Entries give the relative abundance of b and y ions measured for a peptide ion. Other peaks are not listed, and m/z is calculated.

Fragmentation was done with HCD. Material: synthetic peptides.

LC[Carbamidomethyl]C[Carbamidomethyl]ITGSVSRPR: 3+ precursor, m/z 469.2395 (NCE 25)
175.12 -> 2 "y1"
272.17 -> 1 "y2"
274.12 -> 13 "b2"
379.72 -> 3 "y7^2"
430.24 -> 13 "y8^2"
434.15 -> 3 "b3"
486.78 -> 17 "y9^2"
566.80 -> 100 "y10^2"
646.81 -> 37 "y11^2"
758.43 -> 1 "y7"
859.47 -> 1 "y8"

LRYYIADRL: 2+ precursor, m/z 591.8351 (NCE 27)
132.10 -> 1 "y1"
270.19 -> 4 "b2"
288.20 -> 16 "y2"
403.23 -> 1 "y3"
433.26 -> 1 "b3"
457.24 -> 1 "y7^2"
474.27 -> 3 "y4"
526.29 -> 9 "b8^2"
535.29 -> 100 "y8^2"
587.35 -> 4 "y5"
596.32 -> 1 "b4"
709.40 -> 4 "b5"
750.41 -> 4 "y6"
780.44 -> 3 "b6"
895.47 -> 20 "b7"
913.48 -> 13 "y7"

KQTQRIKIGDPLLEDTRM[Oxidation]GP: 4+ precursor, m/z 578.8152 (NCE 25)
116.07 -> 4 "y1"
173.09 -> 4 "y2"
320.13 -> 1 "y3"
346.66 -> 1 "y6^2"
390.23 -> 1 "b10^3"
411.18 -> 2 "y7^2"
422.58 -> 2 "b11^3"
460.28 -> 11 "b12^3"
467.72 -> 4 "y8^2"
476.23 -> 1 "y4"
497.97 -> 8 "b13^3"
540.99 -> 5 "b14^3"
572.79 -> 1 "y10^2"
577.28 -> 4 "y5"
579.33 -> 100 "b15^3"
584.84 -> 4 "b10^2"
613.01 -> 1 "b16^3"
633.37 -> 4 "b11^2"
665.04 -> 1 "b17^3"
689.91 -> 22 "b12^2"
692.30 -> 9 "y6"
714.06 -> 1 "b18^3"
733.06 -> 2 "b19^3"
746.45 -> 6 "b13^2"
810.98 -> 1 "b14^2"
821.35 -> 12 "y7"
934.43 -> 5 "y8"

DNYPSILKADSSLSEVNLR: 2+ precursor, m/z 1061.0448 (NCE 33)
175.12 -> 19 "y1"
230.08 -> 65 "b2"
393.14 -> 27 "b3"
501.31 -> 10 "y4"
577.23 -> 6 "b5"
630.36 -> 8 "y5"
659.85 -> 20 "y12^2"
690.31 -> 7 "b6"
716.39 -> 9 "y13^2"
717.39 -> 12 "y6"
864.98 -> 40 "y16^2"
917.51 -> 10 "y8"
946.51 -> 13 "y17^2"
1003.53 -> 6 "y18^2"
1004.54 -> 57 "y9"
1117.55 -> 10 "b10"
1119.56 -> 46 "y10"
1190.60 -> 100 "y11"
1318.70 -> 71 "y12"
1431.78 -> 58 "y13"
1631.90 -> 15 "y15"
1728.95 -> 26 "y16"

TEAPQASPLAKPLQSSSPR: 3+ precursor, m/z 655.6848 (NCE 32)
175.12 -> 1 "y1"
231.10 -> 100 "b2"
272.17 -> 3 "y2"
302.13 -> 26 "b3"
331.17 -> 1 "y6^2"
359.20 -> 2 "y3"
399.19 -> 1 "b4"
436.24 -> 24 "y8^2"
446.24 -> 4 "y4"
500.28 -> 10 "y9^2"
527.25 -> 1 "b5"
533.27 -> 14 "y5"
535.80 -> 7 "y10^2"
592.34 -> 3 "y11^2"
598.28 -> 3 "b6"
640.87 -> 72 "y12^2"
661.33 -> 15 "y6"
684.39 -> 45 "y13^2"
719.90 -> 62 "y14^2"
774.41 -> 7 "y7"
782.37 -> 1 "b8"
783.93 -> 27 "y15^2"
832.46 -> 91 "y16^2"
867.98 -> 32 "y17^2"
871.46 -> 87 "y8"
932.50 -> 1 "y18^2"
966.49 -> 1 "b10"
999.56 -> 13 "y9"
1070.60 -> 10 "y10"
1183.68 -> 2 "y11"
1280.73 -> 16 "y12"
1367.76 -> 3 "y13"
1438.80 -> 4 "y14"
1566.86 -> 1 "y15"

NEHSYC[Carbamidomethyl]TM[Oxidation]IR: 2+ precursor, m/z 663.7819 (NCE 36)
175.12 -> 100 "y1"
244.09 -> 21 "b2"
288.20 -> 39 "y2"
381.15 -> 8 "b3"
542.24 -> 9 "y8^2"
859.38 -> 7 "y6"
946.41 -> 25 "y7"

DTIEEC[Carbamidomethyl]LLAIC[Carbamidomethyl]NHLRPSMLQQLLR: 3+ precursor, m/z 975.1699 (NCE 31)
175.12 -> 5 "y1"
217.08 -> 11 "b2"
330.17 -> 6 "b3"
459.21 -> 8 "b4"
588.25 -> 6 "b5"
621.36 -> 4 "y10^2"
677.90 -> 5 "y11^2"
746.43 -> 4 "y12^2"
748.28 -> 4 "b6"
803.45 -> 6 "y13^2"
861.37 -> 4 "b7"
883.47 -> 29 "y14^2"
940.01 -> 31 "y15^2"
974.45 -> 1 "b8"
975.53 -> 100 "y16^2"
1032.07 -> 48 "y17^2"
1045.49 -> 2 "b9"
1085.61 -> 6 "y9"
1088.61 -> 22 "y18^2"
1168.63 -> 30 "y19^2"
1233.15 -> 30 "y20^2"
1297.67 -> 26 "y21^2"
1354.21 -> 2 "y22^2"

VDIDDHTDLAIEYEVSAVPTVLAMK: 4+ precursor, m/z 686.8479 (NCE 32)
147.11 -> 20 "y1"
215.10 -> 15 "b2"
278.15 -> 13 "y2"
349.19 -> 12 "y3"
380.23 -> 8 "y7^2"
462.27 -> 17 "y4"
548.25 -> 23 "b10^2"
604.79 -> 26 "b11^2"
669.31 -> 71 "b12^2"
695.30 -> 7 "b6"
750.85 -> 13 "b13^2"
759.44 -> 63 "y7"
815.37 -> 14 "b14^2"
858.51 -> 21 "y8"
911.37 -> 25 "b8"
1016.58 -> 21 "y10"
1024.46 -> 37 "b9"
1095.50 -> 100 "b10"
1208.58 -> 39 "b11"
1337.62 -> 51 "b12"
1629.73 -> 9 "b14"

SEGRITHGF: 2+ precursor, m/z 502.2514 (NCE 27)
166.09 -> 8 "y1"
217.08 -> 12 "b2"
223.11 -> 32 "y2"
274.10 -> 1 "b3"
360.17 -> 24 "y3"
391.20 -> 86 "b7^2"
394.21 -> 44 "y7^2"
419.71 -> 100 "b8^2"
430.20 -> 7 "b4"
458.74 -> 8 "y8^2"
461.21 -> 7 "y4"
543.29 -> 8 "b5"
574.30 -> 3 "y5"
644.34 -> 43 "b6"
781.40 -> 35 "b7"
787.42 -> 21 "y7"
838.42 -> 3 "b8"
916.46 -> 1 "y8"

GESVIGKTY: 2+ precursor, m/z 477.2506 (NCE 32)
182.08 -> 22 "y1"
187.07 -> 80 "b2"
274.10 -> 43 "b3"
283.13 -> 29 "y2"
291.17 -> 6 "y5^2"
373.17 -> 10 "b4"
411.22 -> 22 "y3"
468.25 -> 87 "y4"
486.26 -> 2 "b5"
581.33 -> 100 "y5"
680.40 -> 15 "y6"
767.43 -> 28 "y7"
772.42 -> 8 "b8"

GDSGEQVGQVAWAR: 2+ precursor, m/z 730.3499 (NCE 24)
173.06 -> 1 "b2"
175.12 -> 6 "y1"
246.16 -> 18 "y2"
260.09 -> 2 "b3"
317.11 -> 2 "b4"
432.24 -> 22 "y3"
443.75 -> 1 "y8^2"
446.15 -> 11 "b5"
503.27 -> 28 "y4"
507.78 -> 3 "y9^2"
572.30 -> 1 "y10^2"
574.21 -> 13 "b6"
600.81 -> 2 "y11^2"
602.34 -> 16 "y5"
644.33 -> 6 "y12^2"
673.28 -> 27 "b7"
701.84 -> 1 "y13^2"
787.42 -> 100 "y7"
858.36 -> 4 "b9"
886.49 -> 34 "y8"
957.43 -> 7 "b10"
1014.55 -> 21 "y9"
1028.46 -> 6 "b11"
1143.59 -> 3 "y10"
1200.61 -> 2 "y11"
1214.54 -> 4 "b12"
1285.58 -> 2 "b13"
1287.64 -> 1 "y12"

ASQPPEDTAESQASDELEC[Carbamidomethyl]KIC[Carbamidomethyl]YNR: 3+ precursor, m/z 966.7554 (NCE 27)
159.08 -> 3 "b2"
175.12 -> 5 "y1"
287.14 -> 6 "b3"
384.19 -> 5 "b4"
507.24 -> 6 "y7^2"
612.26 -> 11 "y4"
628.30 -> 5 "y9^2"
692.82 -> 3 "y10^2"
725.34 -> 10 "y5"
750.33 -> 3 "y11^2"
793.85 -> 3 "y12^2"
829.37 -> 8 "y13^2"
853.43 -> 4 "y6"
936.91 -> 8 "y15^2"
1001.44 -> 18 "y16^2"
1013.47 -> 8 "y7"
1036.95 -> 10 "y17^2"
1087.46 -> 15 "b20^2"
1087.48 -> 15 "y18^2"
1142.51 -> 6 "y8"
1144.99 -> 10 "y19^2"
1209.51 -> 8 "y20^2"
1258.04 -> 43 "y21^2"
1306.57 -> 100 "y22^2"
1384.63 -> 4 "y10"
1586.69 -> 3 "y12"